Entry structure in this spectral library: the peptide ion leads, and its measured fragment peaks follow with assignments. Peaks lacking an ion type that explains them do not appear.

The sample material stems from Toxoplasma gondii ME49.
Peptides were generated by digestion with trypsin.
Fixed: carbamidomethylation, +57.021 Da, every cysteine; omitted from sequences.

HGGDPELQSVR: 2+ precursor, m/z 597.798
167.093 4% a2
175.119 8% y1
195.088 32% b2
234.099 2% b3-H2O
252.110 4% b3
257.161 1% y2-NH3
274.187 1% y2
344.193 1% y3-NH3
349.126 3% b4-H2O
361.220 3% y3
367.136 71% b4
414.733 2% y7++
452.202 4% b9-H2O++
489.279 4% y4
529.267 1% y10++
588.792 28% precursor-H2O++
589.284 4% precursor-NH3++
593.233 2% b6
602.363 6% y5
706.317 2% b7
731.407 2% y6
811.439 1% y7-NH3
828.459 100% y7
834.380 4% b8
903.397 2% b9-H2O
921.408 1% b9
943.487 6% y8
1000.506 22% y9
1002.464 3% b10-H2O
1057.529 60% y10
P(correct): 99%

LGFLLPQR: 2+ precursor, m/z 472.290
175.119 23% y1
286.152 15% y2-NH3
318.181 46% b3
400.230 72% y3
403.270 12% a4
431.265 20% b4
513.314 88% y4
626.398 61% y5
773.466 35% y6
830.488 100% y7
P(correct): 99%

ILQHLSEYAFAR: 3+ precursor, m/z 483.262
175.119 27% y1
199.180 53% a2
227.175 23% b2
246.156 27% y2
251.150 12% internal HL
266.125 13% internal QH
379.209 27% internal LQH
393.224 70% y3
464.262 100% y4
466.241 11% internal QHLS
492.293 12% b4
547.275 39% y9++
602.298 20% y10-H2O++
605.378 10% b5
627.325 57% y5
667.846 18% y11++
756.369 12% y6
803.441 11% b7-H2O
821.451 13% b7
843.400 38% y7
956.486 28% y8
984.514 10% b8
P(correct): 99%